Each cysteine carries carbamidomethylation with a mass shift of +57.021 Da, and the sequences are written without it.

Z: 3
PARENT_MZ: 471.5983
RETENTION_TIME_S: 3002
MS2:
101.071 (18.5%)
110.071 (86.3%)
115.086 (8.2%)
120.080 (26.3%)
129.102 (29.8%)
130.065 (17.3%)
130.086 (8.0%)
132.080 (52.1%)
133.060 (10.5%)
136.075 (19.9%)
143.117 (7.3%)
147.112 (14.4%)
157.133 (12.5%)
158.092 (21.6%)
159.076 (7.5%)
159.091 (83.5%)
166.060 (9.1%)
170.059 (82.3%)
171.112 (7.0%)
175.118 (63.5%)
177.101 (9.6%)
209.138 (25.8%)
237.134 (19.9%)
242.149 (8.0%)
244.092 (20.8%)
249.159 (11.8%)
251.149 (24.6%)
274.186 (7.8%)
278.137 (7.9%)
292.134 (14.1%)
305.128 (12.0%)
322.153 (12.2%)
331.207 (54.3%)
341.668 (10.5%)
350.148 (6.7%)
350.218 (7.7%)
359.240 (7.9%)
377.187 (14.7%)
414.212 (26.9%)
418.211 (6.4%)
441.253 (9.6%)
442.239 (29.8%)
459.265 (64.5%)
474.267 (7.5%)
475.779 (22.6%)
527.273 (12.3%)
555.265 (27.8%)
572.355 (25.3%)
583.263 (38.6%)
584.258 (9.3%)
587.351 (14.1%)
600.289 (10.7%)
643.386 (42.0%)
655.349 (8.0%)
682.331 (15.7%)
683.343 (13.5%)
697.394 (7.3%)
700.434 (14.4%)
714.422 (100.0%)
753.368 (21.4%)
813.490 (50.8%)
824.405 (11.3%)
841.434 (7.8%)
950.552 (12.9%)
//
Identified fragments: immonium Q (101.071); immonium H (110.071); immonium Y (136.075); internal VA-CO (143.117); y1-NH3 (158.092); immonium W (159.091); internal VA (171.112); y1 (175.118); internal HV-CO (209.138); internal HV (237.134); internal LQ (242.149); internal IH (251.149); y2 (274.186); a2 (322.153); y3 (331.207); b2 (350.148); internal IHV (350.218); internal YIH (414.212); y4-H2O (441.253); y4-NH3 (442.239); y4 (459.265); y9++ (475.779); b4 (600.289); y6 (643.386); y7-NH3 (697.394); y7 (714.422); y8 (813.490); b7 (841.434); y9 (950.552)
Possible sequences: {"WYIHVAALQGVR": "99%"}
PTMs: none | Elemental formula: C67H101N19O15 | Share of listed intensity explained: 58% | Bond coverage: 10 of 11 | Protein: Translation elongation factor EF1B beta/delta subunit guanine nucleotide exchange domain-containing protein (PTTT1_LOCUS23195, A0A8J9X2J4) | Protein positions: 92-103 | Organism: Phaeodactylum tricornutum

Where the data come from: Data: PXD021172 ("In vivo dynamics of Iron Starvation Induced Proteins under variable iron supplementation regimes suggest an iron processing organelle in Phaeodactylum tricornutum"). The sample originates from Phaeodactylum tricornutum. The peptides come from proteins digested with trypsin. Recorded on Q Exactive Plus.